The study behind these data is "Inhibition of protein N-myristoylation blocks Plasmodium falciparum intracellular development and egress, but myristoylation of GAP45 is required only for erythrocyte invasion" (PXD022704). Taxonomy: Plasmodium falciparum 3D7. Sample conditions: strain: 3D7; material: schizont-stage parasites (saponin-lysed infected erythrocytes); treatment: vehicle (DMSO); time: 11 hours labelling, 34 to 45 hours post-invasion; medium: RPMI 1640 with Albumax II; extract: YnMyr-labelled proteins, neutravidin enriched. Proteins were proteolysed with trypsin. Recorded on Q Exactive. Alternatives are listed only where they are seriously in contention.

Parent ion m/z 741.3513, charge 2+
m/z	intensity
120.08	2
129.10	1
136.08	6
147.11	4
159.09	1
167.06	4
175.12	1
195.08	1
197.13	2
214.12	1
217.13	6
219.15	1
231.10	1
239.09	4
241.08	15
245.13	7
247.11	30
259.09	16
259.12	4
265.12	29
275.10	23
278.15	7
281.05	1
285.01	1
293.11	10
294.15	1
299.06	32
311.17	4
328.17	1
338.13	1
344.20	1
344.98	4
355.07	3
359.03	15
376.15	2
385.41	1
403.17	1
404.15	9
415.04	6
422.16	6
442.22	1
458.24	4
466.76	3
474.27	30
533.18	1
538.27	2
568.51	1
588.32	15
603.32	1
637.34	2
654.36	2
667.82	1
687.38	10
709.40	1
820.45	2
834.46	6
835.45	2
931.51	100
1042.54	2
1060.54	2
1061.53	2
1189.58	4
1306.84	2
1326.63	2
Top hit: EYEEPFVNPVMK (secure)
PTMs: none
Calculated mass: 1480.6908 Da
Mass error: -1.9 ppm
Explained intensity: 70%
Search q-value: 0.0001
From protein: High molecular weight rhoptry protein 3 (RhopH3, Q8I395)
Taxon: Plasmodium falciparum
Observed mass: 1480.688 Da
Stretches of unproven order: E1-Y2, P9-V10
Fragment annotation:
120.08	2	immonium F
129.10	1	y1-H2O
136.08	6	immonium Y
147.11	4	y1
159.09	1	n/a
167.06	4	n/a
175.12	1	n/a
195.08	1	n/a
197.13	2	int PV
214.12	1	int VN
217.13	6	int PF-CO
219.15	1	n/a
231.10	1	int EE-CO
239.09	4	n/a
241.08	15	int EE-H2O
245.13	7	int PF
247.11	30	n/a
259.09	16	int EE
259.12	4	n/a
265.12	29	a2
275.10	23	b2-H2O
278.15	7	y2
281.05	1	n/a
285.01	1	n/a
293.11	10	b2
294.15	1	n/a
299.06	32	n/a
311.17	4	int VNP
328.17	1	int PVM
338.13	1	n/a
344.20	1	y6^2+
344.98	4	n/a
355.07	3	n/a
359.03	15	n/a
376.15	2	n/a
385.41	1	n/a
403.17	1	n/a
404.15	9	b3-H2O
415.04	6	n/a
422.16	6	b3
442.22	1	n/a
458.24	4	int PFVN
466.76	3	n/a
474.27	30	y4
533.18	1	n/a
538.27	2	n/a
568.51	1	n/a
588.32	15	y5
603.32	1	n/a
637.34	2	n/a
654.36	2	int PFVNPV
667.82	1	n/a
687.38	10	y6
709.40	1	n/a
820.45	2	n/a
834.46	6	y7
835.45	2	n/a
931.51	100	y8
1042.54	2	y9-H2O
1060.54	2	y9
1061.53	2	n/a
1189.58	4	y10
1306.84	2	n/a
1326.63	2	n/a